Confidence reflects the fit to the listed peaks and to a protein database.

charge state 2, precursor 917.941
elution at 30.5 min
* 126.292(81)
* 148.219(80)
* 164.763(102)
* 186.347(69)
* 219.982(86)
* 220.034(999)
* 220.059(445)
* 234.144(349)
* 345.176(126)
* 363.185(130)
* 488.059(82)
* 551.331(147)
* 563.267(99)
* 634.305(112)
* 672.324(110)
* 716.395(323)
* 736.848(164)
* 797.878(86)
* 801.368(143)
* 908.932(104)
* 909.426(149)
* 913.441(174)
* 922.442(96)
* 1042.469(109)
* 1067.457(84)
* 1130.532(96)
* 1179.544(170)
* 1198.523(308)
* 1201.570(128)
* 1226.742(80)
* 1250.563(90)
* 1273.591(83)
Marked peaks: y2 (234.14), y3 (363.19), y5 (563.27), y6 (634.31), y9 (913.44), y10 (1042.47), y11 (1179.54), y12 (1250.56), b9 (922.44), b11 (1130.53), b12 (1201.57), b14++ (672.32), b15++ (736.85), b16++ (801.37), y3-H2O (345.18), prec-H2O++ (908.93), prec-NH3++ (909.43)
Likeliest peptide: AGISQQAHEHAAAAEESK [0.99]
Modified residues: none
Elemental formula: C75H119N25O29
Calculated monoisotopic mass: 1833.8606 Da
Share of listed intensity explained: 43%
Taxon: Drosophila melanogaster
Order taken from the database: A1-Q6, H10-A11, S17-K18

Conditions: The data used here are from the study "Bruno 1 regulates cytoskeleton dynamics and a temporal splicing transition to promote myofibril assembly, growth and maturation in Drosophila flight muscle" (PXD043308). Organism(s): Drosophila melanogaster. Experimental condition: material: flight muscle. Protein cleavage by trypsin. Instrument: Q Exactive HF, HCD.